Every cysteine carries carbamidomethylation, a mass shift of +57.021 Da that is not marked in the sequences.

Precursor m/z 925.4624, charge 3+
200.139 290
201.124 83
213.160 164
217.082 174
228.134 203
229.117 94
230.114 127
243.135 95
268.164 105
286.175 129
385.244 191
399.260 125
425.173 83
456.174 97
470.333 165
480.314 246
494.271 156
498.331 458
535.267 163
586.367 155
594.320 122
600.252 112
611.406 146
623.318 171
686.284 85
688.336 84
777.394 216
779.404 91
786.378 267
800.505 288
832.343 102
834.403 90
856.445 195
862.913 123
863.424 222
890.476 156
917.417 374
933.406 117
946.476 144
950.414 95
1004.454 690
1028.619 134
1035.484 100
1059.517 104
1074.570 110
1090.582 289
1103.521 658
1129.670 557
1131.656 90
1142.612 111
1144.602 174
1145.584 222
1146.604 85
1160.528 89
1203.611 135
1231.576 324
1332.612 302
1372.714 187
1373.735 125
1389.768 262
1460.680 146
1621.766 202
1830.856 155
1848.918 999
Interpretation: VLTALIPEDNTFQTQVSMYEYGVR (high, 99%)
Modified residues: none; Formula: C124H192N30O40S; Theoretical neutral mass: 2773.3633 Da; Precursor error: +0.8 ppm; Backbone bonds with an ion: 13 of 23; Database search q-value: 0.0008; Species: Danio rerio; Measured neutral mass: 2773.365 Da; Order taken from the database: V1-L2, T3-A4, P7-F12, Y21-R24
Ion assignments: 1004.454 [y8] | 1103.521 [y9] | 498.331 [b5] | 917.417 [y7] | 1231.576 [y10] | 1332.612 [y11] | 786.378 [y6] | 480.314 [b5-H2O] | 385.244 [b4] | 623.318 [y5] | 470.333 [a5] | 213.160 [b2] | 494.271 [y4] | 1460.680 [y12] | 611.406 [b6] | 286.175 [int. LTA] | 399.260 [int. LTAL] | 268.164 [int. LTA-H2O] | 456.174 [int. YEY]

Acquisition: The sample was prepared from Danio rerio. Sample details: material: regenerating mandible tissue. enzyme=trypsin. Instrument used: Q Exactive HF. Note that fragments of known charge are reported as if singly charged.